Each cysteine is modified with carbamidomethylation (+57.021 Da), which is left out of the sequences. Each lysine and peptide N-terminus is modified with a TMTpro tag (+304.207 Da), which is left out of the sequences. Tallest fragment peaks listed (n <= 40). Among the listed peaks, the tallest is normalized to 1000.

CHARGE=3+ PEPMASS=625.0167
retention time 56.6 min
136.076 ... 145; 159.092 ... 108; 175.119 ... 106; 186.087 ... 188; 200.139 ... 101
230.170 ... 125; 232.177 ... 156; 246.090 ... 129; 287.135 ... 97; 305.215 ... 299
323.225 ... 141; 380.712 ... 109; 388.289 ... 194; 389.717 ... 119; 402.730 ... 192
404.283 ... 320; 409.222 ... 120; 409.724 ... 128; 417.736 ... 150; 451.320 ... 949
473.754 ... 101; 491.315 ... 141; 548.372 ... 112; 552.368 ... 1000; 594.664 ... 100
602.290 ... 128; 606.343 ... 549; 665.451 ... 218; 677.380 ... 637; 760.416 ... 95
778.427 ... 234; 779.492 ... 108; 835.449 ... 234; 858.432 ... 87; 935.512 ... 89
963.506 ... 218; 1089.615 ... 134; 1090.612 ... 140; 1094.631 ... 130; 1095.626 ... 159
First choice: VSDATGQMNLTK, probability 99%
PTMs: only the fixed ones | Elemental formula: C67[13C]14H139N17[15N]4O26S | Monoisotopic mass: 1872.0272 Da | Mass error: +0.6 ppm | Share of listed intensity explained: 65% | Bonds covered: 11 of 11 | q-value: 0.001 | Source protein: Macrophage-capping protein (Capg, P24452) | Position in protein: 258-269 | Organism: Mus musculus
Identified fragments: y2 at 552.368 | y1 at 451.320 | b4 at 677.380 | b3 at 606.343 | b1 at 404.283 | tag ion at 305.215 | b6 at 835.449 | b5 at 778.427 | y3 at 665.451 | b7 at 963.506 | internal GQ at 186.087 | b2 at 491.315 | internal MN at 246.090 | y4 at 779.492 | internal TGQ at 287.135 | b5-H2O at 760.416 | a7 at 935.512

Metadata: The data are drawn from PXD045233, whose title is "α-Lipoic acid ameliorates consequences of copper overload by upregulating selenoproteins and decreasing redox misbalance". The sample was sourced from Mus musculus. The sample: strain: 3T3-L1; material: preadipocytes; method: TMTpro labelling, no fractionation. Digestion: trypsin. How were the ions fragmented? By HCD.